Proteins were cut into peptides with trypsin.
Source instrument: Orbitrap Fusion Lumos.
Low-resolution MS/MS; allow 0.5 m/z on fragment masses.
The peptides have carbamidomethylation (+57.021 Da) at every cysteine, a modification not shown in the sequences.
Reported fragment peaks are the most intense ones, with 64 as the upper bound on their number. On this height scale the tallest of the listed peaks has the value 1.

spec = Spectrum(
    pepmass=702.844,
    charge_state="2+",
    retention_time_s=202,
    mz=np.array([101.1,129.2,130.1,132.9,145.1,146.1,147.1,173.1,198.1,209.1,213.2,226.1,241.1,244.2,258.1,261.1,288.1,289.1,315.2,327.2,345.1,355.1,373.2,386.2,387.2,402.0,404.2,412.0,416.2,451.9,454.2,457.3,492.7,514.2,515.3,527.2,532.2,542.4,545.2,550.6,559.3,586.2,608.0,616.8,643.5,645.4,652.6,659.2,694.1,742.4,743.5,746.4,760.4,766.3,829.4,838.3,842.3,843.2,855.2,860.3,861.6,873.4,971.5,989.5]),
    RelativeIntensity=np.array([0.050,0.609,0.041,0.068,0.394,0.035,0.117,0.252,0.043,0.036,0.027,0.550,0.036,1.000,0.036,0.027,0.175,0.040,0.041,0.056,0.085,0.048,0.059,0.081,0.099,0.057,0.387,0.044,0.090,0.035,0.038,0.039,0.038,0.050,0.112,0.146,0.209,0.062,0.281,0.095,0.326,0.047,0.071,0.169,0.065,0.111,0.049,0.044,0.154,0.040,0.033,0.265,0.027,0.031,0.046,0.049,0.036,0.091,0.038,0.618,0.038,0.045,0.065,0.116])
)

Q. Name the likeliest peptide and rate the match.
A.
  TADKENTLQCPK, probability 99%

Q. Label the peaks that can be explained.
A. 129.2 -> y(1)-H2O | 145.1 -> a(2) | 147.1 -> y(1) | 173.1 -> b(2) | 226.1 -> y(2)-H2O | 244.2 -> y(2) | 288.1 -> b(3) | 386.2 -> y(3)-H2O | 387.2 -> y(3)-NH3 | 404.2 -> y(3) | 416.2 -> b(4) | 514.2 -> y(4)-H2O | 515.3 -> y(4)-NH3 | 527.2 -> b(5)-H2O | 532.2 -> y(4) | 545.2 -> b(5) | 559.3 -> y(9)²⁺ | 616.8 -> y(10)²⁺ | 645.4 -> y(5) | 659.2 -> b(6) | 694.1 -> precursor-H2O²⁺ | 742.4 -> b(7)-H2O | 746.4 -> y(6) | 760.4 -> b(7) | 860.3 -> y(7) | 873.4 -> b(8) | 971.5 -> y(8)-H2O | 989.5 -> y(8)

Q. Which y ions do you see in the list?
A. y1, y2, y3, y4, y5, y6, y7, y8, y9 and y10.

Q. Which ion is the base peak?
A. For m/z 244.2, the assignment is y(2): the last 2 residues (PK), charge 1+.

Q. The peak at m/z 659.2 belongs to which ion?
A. Ion b(6) is the peak at m/z 659.2: the first 6 residues (TADKEN), charge 1+.